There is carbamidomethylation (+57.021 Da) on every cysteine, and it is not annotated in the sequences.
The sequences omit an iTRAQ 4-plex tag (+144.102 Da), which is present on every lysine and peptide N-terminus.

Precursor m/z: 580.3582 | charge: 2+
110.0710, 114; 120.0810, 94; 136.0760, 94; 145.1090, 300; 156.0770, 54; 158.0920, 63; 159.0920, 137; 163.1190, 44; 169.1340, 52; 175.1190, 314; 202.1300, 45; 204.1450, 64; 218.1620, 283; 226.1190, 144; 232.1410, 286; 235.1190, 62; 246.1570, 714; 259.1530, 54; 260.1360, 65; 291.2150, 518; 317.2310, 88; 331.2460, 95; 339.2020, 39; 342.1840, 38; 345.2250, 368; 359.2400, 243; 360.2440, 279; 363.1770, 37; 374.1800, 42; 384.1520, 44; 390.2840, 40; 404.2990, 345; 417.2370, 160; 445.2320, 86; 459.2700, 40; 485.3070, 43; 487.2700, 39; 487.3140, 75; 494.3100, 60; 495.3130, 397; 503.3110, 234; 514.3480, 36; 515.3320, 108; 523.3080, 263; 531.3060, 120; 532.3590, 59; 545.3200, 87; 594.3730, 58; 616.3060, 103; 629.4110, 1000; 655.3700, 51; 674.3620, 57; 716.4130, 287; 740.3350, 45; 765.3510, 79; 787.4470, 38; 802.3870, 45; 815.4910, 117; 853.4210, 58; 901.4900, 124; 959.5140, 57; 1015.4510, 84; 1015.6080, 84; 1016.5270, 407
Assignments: y1 +K (291.2150) | y2 +I (404.2990) | y3 +Q (532.3590) | y4 +P (629.4110) | y5 +W (815.4910) | b1 +S (232.1410) | b2 +L (345.2250) | b3 +W (531.3060) | y3-H2O (514.3480) | y3-NH3 (515.3320) | a1 (204.1450) | a2 (317.2310) | a3 (503.3110) | internal-PQI (339.2020) | imm. W (159.0920) | cleaved tag (145.1090)
Suggested sequence: SLWPQIK
Chance of being right: 99%
Calculated mass: 1158.7005 Da; Precursor mass error: +1.2 ppm; Intensity explained: 40%; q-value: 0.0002; Species: Mus musculus; Neutral mass: 1158.702 Da

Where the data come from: Sample: Mus musculus. Conditions of this sample: material: sperm; itraq mix: Cmtm4 knockout and wild type. The digest was prepared with trypsin. MS/MS acquired on Q Exactive.